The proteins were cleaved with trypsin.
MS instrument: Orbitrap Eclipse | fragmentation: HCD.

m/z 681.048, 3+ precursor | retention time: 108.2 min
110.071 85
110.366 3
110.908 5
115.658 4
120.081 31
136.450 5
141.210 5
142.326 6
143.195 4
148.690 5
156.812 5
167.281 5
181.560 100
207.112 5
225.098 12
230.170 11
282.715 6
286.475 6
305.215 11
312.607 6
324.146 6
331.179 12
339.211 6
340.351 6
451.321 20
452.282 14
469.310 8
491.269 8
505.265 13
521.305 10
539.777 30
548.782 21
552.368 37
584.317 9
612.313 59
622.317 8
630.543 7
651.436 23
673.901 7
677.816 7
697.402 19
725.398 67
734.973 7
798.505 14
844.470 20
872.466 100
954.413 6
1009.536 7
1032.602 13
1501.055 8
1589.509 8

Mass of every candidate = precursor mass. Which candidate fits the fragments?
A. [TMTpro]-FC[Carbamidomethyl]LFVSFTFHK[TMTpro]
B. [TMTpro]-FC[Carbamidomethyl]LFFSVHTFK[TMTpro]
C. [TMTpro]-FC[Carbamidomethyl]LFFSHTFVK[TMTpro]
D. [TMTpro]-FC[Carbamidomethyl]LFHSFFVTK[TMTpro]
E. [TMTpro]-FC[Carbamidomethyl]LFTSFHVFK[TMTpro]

Answer D: [TMTpro]-FC[Carbamidomethyl]LFHSFFVTK[TMTpro].

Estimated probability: 99%
Matched peaks:
y1: 451.321
y2: 552.368
y3: 651.436
y4: 798.505
y6: 1032.602
b1: 452.282
b2: 612.313
b3: 725.398
b4: 872.466
b5 2+: 505.265
b6 2+: 548.782
b7 2+: 622.317
b6-H2O 2+: 539.777
a2: 584.317
a3: 697.402
a4: 844.470
HS internal: 225.098
immonium H: 110.071
immonium F: 120.081
tag ion: 305.215